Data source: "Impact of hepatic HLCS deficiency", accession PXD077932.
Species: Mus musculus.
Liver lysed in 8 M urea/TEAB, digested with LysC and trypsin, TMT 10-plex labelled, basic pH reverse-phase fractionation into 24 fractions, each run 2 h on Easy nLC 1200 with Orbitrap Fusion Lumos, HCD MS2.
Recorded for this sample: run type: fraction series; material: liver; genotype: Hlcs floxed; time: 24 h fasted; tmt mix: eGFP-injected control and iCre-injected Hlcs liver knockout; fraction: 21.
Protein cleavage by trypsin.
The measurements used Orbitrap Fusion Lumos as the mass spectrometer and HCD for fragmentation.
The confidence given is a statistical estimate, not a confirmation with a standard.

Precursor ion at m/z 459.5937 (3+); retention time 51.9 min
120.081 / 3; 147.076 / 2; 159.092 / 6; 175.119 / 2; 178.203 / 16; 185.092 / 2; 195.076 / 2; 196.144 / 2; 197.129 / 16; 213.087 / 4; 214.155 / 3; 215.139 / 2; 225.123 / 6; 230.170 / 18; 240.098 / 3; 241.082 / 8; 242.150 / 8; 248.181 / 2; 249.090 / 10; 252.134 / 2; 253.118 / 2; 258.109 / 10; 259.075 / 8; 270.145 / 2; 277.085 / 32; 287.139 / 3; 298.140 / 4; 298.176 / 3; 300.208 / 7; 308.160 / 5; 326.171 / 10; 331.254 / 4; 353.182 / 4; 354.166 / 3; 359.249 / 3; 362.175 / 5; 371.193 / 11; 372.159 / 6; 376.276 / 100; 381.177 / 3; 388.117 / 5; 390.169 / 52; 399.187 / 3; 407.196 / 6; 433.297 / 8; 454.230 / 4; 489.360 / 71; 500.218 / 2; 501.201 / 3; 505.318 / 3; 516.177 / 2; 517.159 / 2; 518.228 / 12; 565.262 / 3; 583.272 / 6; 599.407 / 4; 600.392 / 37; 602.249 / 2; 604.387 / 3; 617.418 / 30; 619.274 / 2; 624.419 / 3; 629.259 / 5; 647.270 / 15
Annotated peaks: y1 = 376.276; y2 = 489.360; y3 = 617.418; b2 = 277.085; b3 = 390.169; b4 = 518.228; b5 = 647.270; y1-NH3 = 359.249; y3-H2O = 599.407; y3-NH3 = 600.392; b2-CH4SO = 213.087; b2-H2O = 259.075; b3-CH4SO = 326.171; b3-H2O = 372.159; b4-CH4SO = 454.230; b4-H2O = 500.218; b4-NH3 = 501.201; b5-CH4SO = 583.272; b5-H2O = 629.259; a2 = 249.090; a3 = 362.175; a5 = 619.274; LQ-CO internal = 214.155; QE-H2O internal = 240.098; LQ internal = 242.150; QE internal = 258.109; ELQ-H2O internal = 353.182; ELQ internal = 371.193; intact tag = 230.170
Peptide candidates:
1) M[Oxidation]ELQEIQLK[TMT6plex] (confidence 0.60)
2) M[Oxidation]EIQEIQLK[TMT6plex] (confidence 0.40)
The sequence fits with Ile and with Leu.